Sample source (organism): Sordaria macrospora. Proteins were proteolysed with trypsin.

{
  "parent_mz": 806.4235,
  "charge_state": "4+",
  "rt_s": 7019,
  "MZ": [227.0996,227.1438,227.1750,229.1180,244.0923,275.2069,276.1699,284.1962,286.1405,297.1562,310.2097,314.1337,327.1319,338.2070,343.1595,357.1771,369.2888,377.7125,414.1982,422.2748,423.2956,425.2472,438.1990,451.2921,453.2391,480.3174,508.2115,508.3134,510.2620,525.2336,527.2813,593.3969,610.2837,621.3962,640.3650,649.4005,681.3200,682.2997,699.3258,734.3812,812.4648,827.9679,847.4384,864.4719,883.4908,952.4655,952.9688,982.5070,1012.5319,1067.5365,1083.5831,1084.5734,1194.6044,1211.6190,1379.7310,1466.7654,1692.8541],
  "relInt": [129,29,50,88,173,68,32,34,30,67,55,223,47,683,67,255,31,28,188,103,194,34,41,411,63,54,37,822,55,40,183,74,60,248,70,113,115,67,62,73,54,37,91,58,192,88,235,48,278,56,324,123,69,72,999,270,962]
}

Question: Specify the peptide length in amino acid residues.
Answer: Residues: 29.

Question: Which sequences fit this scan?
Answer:
* (-17.03)-QILLGIQDLLNDPNPESPAQAEAYNLFKK - almost certain, 99%

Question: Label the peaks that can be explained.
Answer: 275.2069 is y2, 422.2748 is y3, 649.4005 is y5, 812.4648 is y6, 883.4908 is y7, 1012.5319 is y8, 1083.5831 is y9, 1211.6190 is y10, 1379.7310 is y12, 1466.7654 is y13, 1692.8541 is y15, 952.4655 is y17++, 338.2070 is b3, 451.2921 is b4, 508.3134 is b5, 621.3962 is b6, 864.4719 is b8, 1194.6044 is y10-NH3, 310.2097 is a3, 423.2956 is a4, 480.3174 is a5, 593.3969 is a6, 227.0996 is int. PE, 227.1750 is int. IL, 229.1180 is int. DL, 244.0923 is int. QD, 276.1699 is int. FK, 284.1962 is int. LLG, 297.1562 is int. PAQ, 314.1337 is int. PES, 343.1595 is int. LND, 357.1771 is int. IQD, 414.1982 is int. GIQD, 438.1990 is int. PNPE, 610.2837 is int. PESPAQ

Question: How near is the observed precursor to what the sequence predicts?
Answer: m/z calculated: 806.4225. Resulting error: +1.3 ppm.